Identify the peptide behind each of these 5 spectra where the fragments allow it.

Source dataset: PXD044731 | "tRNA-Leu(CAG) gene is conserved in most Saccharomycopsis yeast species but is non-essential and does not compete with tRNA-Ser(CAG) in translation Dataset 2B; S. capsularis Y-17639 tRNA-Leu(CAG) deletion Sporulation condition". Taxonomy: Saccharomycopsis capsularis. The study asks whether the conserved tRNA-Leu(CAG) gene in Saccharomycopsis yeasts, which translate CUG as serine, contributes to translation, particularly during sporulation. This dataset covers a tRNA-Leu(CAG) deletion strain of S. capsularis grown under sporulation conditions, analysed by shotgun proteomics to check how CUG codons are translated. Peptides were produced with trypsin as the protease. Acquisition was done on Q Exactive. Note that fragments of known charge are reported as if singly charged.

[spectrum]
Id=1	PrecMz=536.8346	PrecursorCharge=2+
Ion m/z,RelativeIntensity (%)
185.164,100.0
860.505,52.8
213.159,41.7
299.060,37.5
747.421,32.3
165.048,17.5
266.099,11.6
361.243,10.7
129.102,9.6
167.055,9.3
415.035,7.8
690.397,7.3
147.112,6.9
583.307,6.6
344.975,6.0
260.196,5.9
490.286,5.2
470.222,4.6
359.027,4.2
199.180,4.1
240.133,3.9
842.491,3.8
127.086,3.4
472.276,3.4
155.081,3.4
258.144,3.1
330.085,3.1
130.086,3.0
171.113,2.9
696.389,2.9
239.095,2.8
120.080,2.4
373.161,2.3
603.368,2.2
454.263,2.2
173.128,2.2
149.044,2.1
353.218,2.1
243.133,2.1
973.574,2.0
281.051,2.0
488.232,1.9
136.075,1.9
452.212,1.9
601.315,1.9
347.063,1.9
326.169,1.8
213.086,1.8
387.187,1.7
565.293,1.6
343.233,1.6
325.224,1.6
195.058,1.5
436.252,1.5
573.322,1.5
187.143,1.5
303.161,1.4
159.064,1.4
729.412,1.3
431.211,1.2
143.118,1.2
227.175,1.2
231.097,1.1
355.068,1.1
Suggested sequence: VILGSLETLK 0.99
Molecular formula: C49H89N11O15
Share of listed intensity explained: 66%
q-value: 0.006
From protein: ATP synthase F(0) complex subunit e, mitochondrial (DASC09_021540, A0AAV5QK84)
Order not fixed by the main ion series: V1-I2
Ions assigned:
- a2, 185.164
- y8, 860.505
- b2, 213.159
- y7, 747.421
- y3, 361.243
- y1-H2O, 129.102
- y6, 690.397
- y1, 147.112
- y2, 260.196
- y4, 490.286
- int IL-CO, 199.180
- int LGS-H2O, 240.133
- y8-H2O, 842.491
- y4-H2O, 472.276
- int LGS, 258.144
- y1-NH3, 130.086
- int LG, 171.113
- y5, 603.368
- int LE, 243.133
- int ET-H2O, 213.086
- int GSLE, 387.187
- y3-H2O, 343.233
- y7-H2O, 729.412
- int SLET, 431.211
- int LG-CO, 143.118
- int IL, 227.175
- int ET, 231.097

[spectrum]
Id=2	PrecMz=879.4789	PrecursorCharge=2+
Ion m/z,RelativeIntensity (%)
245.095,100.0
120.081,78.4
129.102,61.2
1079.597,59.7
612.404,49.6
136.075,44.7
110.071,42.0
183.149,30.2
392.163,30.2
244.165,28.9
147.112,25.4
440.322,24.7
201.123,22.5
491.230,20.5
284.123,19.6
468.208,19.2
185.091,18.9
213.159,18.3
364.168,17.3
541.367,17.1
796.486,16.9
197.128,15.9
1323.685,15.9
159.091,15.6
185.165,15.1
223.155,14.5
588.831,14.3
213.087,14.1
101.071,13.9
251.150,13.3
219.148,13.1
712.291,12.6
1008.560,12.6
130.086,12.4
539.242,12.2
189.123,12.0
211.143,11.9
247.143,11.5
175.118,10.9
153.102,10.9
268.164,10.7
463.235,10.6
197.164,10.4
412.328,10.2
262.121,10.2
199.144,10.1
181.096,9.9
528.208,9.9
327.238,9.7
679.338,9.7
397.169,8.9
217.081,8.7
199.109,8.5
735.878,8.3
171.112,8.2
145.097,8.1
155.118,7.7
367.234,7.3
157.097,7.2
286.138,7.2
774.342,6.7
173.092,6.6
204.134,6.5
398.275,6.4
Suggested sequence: no peptide assigned

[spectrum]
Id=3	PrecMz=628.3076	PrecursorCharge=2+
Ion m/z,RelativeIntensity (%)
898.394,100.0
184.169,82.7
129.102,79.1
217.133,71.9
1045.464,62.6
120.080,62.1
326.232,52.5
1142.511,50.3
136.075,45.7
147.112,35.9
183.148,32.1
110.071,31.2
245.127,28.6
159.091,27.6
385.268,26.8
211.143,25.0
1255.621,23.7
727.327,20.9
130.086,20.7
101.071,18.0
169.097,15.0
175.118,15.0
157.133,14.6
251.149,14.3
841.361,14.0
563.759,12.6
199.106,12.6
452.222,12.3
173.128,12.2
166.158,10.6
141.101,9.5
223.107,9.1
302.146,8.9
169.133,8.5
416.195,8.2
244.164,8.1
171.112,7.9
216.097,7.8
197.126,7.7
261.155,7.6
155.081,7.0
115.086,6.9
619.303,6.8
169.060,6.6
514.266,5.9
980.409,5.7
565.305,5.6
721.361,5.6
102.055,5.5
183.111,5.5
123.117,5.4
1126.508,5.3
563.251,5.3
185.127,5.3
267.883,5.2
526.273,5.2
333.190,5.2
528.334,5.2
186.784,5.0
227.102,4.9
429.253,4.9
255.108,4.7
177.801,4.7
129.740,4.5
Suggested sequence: unassigned

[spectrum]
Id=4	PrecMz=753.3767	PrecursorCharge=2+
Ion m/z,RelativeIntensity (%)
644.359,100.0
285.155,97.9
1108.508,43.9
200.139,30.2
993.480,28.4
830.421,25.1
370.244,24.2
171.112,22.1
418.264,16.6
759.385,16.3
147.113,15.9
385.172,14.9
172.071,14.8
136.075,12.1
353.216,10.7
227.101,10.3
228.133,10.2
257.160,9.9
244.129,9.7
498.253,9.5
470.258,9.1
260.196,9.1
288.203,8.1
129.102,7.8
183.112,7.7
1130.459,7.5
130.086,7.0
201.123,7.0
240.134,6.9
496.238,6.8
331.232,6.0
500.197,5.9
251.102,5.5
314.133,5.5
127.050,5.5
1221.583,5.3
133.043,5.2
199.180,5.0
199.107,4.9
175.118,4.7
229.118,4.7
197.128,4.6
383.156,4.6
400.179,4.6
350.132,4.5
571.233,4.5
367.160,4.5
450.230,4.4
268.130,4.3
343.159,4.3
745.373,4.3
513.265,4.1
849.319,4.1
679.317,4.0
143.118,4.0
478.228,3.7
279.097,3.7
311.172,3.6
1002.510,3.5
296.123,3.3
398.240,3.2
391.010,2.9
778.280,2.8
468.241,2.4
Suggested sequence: NLGLDMEWNSAKK 0.75; alternatively none of these 0.25
Ions assigned:
- b3, 285.155
- y9, 1108.508
- a2, 200.139
- y8, 993.480
- a4, 370.244
- y1, 147.113
- b2, 228.133
- a3, 257.160
- y1-H2O, 129.102
- y1-NH3, 130.086
- b5-NH3, 496.238
- y10, 1221.583
- b3-NH3, 268.130
- b5, 513.265
- b4, 398.240

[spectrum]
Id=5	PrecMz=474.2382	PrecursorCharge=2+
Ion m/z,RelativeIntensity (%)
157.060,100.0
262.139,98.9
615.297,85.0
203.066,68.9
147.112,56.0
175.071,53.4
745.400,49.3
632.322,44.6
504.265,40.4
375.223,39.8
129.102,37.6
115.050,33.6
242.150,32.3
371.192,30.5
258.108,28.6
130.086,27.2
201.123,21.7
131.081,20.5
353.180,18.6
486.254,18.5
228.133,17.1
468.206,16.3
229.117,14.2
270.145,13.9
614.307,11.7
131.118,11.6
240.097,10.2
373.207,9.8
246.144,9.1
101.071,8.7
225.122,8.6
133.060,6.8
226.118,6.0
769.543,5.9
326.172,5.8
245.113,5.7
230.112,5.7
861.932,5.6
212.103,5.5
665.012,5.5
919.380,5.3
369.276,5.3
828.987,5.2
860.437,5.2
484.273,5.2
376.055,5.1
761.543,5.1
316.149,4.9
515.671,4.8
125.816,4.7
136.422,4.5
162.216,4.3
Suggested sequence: SDIQEIDK 0.99
Molecular formula: C39H66N10O17
Share of listed intensity explained: 72%
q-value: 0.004
From protein: Autophagy-related protein (DASC09_058130, A0AAV5QVD2)
Order not fixed by the main ion series: none
Ions assigned:
- y2, 262.139
- y5-NH3, 615.297
- b2, 203.066
- y1, 147.112
- a2, 175.071
- y6, 745.400
- y5, 632.322
- y4, 504.265
- y3, 375.223
- y1-H2O, 129.102
- int IQ, 242.150
- int IQE, 371.192
- int QE, 258.108
- y1-NH3, 130.086
- int DI-CO, 201.123
- int IQE-H2O, 353.180
- y4-H2O, 486.254
- int DI, 229.117
- y5-H2O, 614.307
- int QE-H2O, 240.097
- y6²⁺, 373.207
- immonium Q, 101.071
- y2-NH3, 245.113
- int QE-CO, 230.112
- y7, 860.437
- int IQEI, 484.273
- b3, 316.149